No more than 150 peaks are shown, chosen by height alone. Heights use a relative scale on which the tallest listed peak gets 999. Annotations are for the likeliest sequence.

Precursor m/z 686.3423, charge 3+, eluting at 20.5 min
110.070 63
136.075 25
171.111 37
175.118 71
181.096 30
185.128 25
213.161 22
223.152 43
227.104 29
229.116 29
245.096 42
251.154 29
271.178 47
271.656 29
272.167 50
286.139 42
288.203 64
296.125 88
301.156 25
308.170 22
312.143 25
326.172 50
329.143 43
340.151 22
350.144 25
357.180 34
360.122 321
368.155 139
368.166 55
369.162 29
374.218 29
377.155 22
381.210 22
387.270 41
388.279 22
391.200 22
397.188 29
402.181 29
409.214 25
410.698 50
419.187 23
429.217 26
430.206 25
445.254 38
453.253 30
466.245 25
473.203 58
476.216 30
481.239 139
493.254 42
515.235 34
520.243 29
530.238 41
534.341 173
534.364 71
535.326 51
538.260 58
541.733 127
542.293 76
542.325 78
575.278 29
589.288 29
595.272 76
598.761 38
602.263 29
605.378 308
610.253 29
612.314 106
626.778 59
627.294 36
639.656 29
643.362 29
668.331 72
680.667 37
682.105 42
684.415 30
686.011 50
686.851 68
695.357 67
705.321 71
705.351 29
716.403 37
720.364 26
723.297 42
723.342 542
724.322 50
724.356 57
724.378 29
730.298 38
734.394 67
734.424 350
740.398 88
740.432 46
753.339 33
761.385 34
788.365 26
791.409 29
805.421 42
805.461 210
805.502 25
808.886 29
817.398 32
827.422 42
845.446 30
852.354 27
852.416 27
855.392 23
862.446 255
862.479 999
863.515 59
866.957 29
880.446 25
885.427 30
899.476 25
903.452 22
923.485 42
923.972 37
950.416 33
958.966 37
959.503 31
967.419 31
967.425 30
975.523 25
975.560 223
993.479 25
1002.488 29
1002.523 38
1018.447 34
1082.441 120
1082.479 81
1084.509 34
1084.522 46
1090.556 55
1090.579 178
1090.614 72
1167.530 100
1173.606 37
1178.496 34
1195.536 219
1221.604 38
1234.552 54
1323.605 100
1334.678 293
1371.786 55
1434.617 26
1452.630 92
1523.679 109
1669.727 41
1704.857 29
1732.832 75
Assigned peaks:
110.070 → imm H
171.111 → internal IG
175.118 → y1
213.161 → internal VL
223.152 → internal HI-CO
229.116 → internal DL
245.096 → internal PM(+15.99)
251.154 → internal HI
271.178 → y2-NH3
286.139 → internal DLG
288.203 → y2
308.170 → internal HIG
329.143 → internal GAEA
350.144 → b3-H2O
357.180 → internal DLGA
360.122 → internal PM(+15.99)D
368.155 → b3
369.162 → b3 iso1
387.270 → y3
388.279 → y3 iso1
402.181 → b8-NH3++
410.698 → b8++
419.187 → internal AEAF
473.203 → internal PM(+15.99)DL
481.239 → b4
520.243 → b5-H2O
534.341 → y4
538.260 → b5
541.733 → b10++
595.272 → b6
605.378 → y5
626.778 → b12++
680.667 → precursor-NH3+++
705.321 → b7-H2O
716.403 → y6-H2O
723.342 → b7
724.356 → b7 iso1
734.424 → y6
753.339 → b15-H2O++
805.461 → y7
845.446 → y16++
862.479 → y8
885.427 → b17++
950.416 → b9-NH3
967.425 → b9
975.560 → y9
1018.447 → b10-CH4SO
1082.441 → b10
1090.579 → y10
1167.530 → a11
1178.496 → b11-NH3
1195.536 → b11
1234.552 → b12-H2O
1323.605 → b13
1334.678 → y12
1434.617 → b14-H2O
1452.630 → b14
1523.679 → b15
Sequences that fit:
  TEHIGGQPM(+15.99)DLGAEAFVLR [0.99]
Molecular formula: C89H141N25O29S
Calculated mass: 2056.0048 Da
Intensity explained: 62%
Cleavages seen: 16 of 18
Precursor neutral mass: 2056.005 Da

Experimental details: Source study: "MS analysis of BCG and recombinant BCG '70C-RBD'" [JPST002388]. The study checks expression of a recombinant fusion protein (MPB70 C-terminal region with the SARS-CoV-2 spike receptor-binding domain) in Mycobacterium bovis BCG. Culture filtrate and cell lysate of parental BCG and recombinant BCG 70C-RBD were separated by SDS-PAGE, and bands near 40 and 60 kDa were analysed by LC-MS/MS. Experimental condition: organism: Mycobacterium bovis BCG; medium: Sauton medium; extract: SDS-PAGE gel band, in-gel trypsin digest. Digestion: trypsin. Analysis was carried out on TripleTOF 5600.